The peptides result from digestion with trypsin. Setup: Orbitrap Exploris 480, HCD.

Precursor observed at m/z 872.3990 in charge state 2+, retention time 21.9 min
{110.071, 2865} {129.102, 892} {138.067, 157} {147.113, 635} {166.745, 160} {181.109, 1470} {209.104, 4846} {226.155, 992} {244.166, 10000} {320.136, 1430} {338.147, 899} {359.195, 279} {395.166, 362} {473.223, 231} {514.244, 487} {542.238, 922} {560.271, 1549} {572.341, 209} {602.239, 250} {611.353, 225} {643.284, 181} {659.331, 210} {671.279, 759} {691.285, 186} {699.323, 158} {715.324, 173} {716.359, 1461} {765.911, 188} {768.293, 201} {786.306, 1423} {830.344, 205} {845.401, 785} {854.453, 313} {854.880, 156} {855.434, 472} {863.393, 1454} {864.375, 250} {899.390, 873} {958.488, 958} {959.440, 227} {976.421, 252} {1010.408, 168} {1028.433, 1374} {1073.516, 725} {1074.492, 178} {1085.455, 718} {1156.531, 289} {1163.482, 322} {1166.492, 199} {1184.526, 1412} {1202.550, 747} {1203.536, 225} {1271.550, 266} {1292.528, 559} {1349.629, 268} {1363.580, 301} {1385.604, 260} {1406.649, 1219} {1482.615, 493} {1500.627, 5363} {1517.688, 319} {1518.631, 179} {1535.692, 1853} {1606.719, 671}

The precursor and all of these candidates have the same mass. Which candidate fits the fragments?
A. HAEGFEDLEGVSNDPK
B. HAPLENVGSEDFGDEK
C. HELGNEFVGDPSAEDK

A: HAEGFEDLEGVSNDPK. b and y ions matched: 27 for A, 4 for B and 2 for C.

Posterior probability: 0.99
Interpreted peaks: 110.071: imm H | 129.102: y1-H2O | 147.113: y1 | 181.109: a2 | 209.104: b2 | 226.155: y2-H2O | 244.166: y2 | 320.136: b3-H2O | 338.147: b3 | 359.195: y3 | 395.166: b4 | 514.244: a5 | 542.238: b5 | 560.271: y5 | 643.284: a6 | 659.331: y6 | 671.279: b6 | 716.359: y7 | 768.293: b7-H2O | 786.306: b7 | 845.401: y8 | 863.393: prec-H2O++ | 899.390: b8 | 958.488: y9 | 1028.433: b9 | 1073.516: y10 | 1085.455: b10 | 1156.531: a11 | 1184.526: b11 | 1202.550: y11 | 1271.550: b12 | 1349.629: y12 | 1385.604: b13 | 1406.649: y13 | 1482.615: b14-H2O | 1500.627: b14 | 1517.688: y14-H2O | 1535.692: y14 | 1606.719: y15